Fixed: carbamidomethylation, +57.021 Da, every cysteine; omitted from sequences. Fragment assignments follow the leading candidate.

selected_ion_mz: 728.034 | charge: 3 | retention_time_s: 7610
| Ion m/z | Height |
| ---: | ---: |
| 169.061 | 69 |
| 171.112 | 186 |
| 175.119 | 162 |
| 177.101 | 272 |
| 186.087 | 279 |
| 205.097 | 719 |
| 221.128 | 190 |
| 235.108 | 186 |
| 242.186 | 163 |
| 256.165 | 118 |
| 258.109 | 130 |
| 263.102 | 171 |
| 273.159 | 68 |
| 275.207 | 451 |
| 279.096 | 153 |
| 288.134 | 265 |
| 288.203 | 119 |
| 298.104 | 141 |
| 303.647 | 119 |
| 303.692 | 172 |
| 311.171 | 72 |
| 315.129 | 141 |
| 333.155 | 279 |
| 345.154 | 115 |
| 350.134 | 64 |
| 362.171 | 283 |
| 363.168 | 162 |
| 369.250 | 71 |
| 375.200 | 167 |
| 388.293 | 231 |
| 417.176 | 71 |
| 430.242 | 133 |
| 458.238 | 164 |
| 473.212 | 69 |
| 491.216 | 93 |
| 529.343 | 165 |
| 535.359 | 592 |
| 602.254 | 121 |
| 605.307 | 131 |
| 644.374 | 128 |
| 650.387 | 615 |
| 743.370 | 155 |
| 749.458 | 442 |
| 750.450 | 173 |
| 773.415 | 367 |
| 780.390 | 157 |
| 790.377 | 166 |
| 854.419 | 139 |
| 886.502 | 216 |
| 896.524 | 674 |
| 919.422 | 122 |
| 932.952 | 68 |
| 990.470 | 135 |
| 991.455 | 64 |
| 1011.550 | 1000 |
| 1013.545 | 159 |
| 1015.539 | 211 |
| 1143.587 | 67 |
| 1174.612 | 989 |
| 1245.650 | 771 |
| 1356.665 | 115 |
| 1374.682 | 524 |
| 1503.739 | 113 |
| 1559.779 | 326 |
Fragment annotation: [(171.112, "int. GI"), (177.101, "a2"), (186.087, "int. GQ"), (205.097, "b2"), (235.108, "int. AY"), (242.186, "int. LK"), (258.109, "int. QE"), (263.102, "int. DF"), (275.207, "y2"), (279.096, "int. YD"), (315.129, "int. GQE"), (333.155, "int. FGQ"), (350.134, "int. AYD"), (362.171, "int. DFV"), (363.168, "int. GTFG"), (375.200, "b4"), (388.293, "y3"), (458.238, "b5-H2O"), (535.359, "y4"), (605.307, "b6-H2O"), (650.387, "y5"), (743.370, "y12-NH3^2"), (749.458, "y6"), (780.390, "y13^2"), (896.524, "y7"), (919.422, "b9-H2O"), (932.952, "y16^2"), (990.470, "b10-H2O"), (991.455, "b10-NH3"), (1011.550, "y8"), (1174.612, "y9"), (1245.650, "y10"), (1374.682, "y11"), (1559.779, "y13")]
First choice: FGIGTFGQEAYDFVDFLKK, probability 0.99
Modified residues: none | Elemental formula: C105H148N22O29 | Explained intensity: 72% | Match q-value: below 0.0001 | Taxon: Streptococcus mutans | Neutral mass: 2181.080 Da | Residues the ladder does not order: F1-G2, T5-F6, G7-Q8

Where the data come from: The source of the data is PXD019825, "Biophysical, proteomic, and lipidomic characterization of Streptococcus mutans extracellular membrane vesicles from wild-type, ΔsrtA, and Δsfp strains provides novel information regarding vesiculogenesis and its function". Sampled organism(s): Streptococcus mutans serotype C. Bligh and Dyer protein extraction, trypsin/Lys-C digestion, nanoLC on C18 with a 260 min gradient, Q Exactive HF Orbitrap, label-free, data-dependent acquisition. The sample: material: cytoplasmic membrane; medium: Terleckyj defined medium; genotype: wild type. Digested with trypsin. The measurements were made on Q Exactive HF.